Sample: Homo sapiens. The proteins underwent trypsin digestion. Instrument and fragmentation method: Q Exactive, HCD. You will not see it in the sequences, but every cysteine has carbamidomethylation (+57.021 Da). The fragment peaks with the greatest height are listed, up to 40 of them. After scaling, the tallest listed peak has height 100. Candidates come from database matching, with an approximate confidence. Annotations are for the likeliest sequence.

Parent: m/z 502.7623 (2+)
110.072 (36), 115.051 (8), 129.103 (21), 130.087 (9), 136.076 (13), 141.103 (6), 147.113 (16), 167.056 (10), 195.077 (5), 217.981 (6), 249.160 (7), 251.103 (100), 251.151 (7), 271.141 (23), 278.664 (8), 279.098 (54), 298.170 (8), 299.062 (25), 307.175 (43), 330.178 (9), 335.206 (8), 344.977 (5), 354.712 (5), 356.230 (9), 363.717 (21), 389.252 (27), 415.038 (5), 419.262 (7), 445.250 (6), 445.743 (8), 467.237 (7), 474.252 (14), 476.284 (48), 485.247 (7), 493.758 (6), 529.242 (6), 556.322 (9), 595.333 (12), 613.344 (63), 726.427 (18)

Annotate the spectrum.
| m/z | ion |
|---|---|
| 147.113 | y1 +K |
| 389.252 | y2 +K[GG] |
| 476.284 | y3 +S |
| 613.344 | y4 +H |
| 307.175 | y4²⁺ |
| 726.427 | y5 +I |
| 363.717 | y5²⁺ |
| 445.250 | y6²⁺ +Y |
| 279.098 | b2 +DY |
| 529.242 | b4 +IH |
| 129.103 | y1-H2O |
| 130.087 | y1-NH3 |
| 595.333 | y4-H2O |
| 298.170 | y4-H2O²⁺ |
| 354.712 | y5-H2O²⁺ |
| 251.103 | a2 |
| 493.758 | prec-H2O²⁺ |
| 251.151 | int. IH |
| 330.178 | int. SK[GG] |
| 467.237 | int. HSK[GG] |
| 110.072 | H immonium |
| 136.076 | Y immonium |

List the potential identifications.
DYIHSK[GG]K, 99%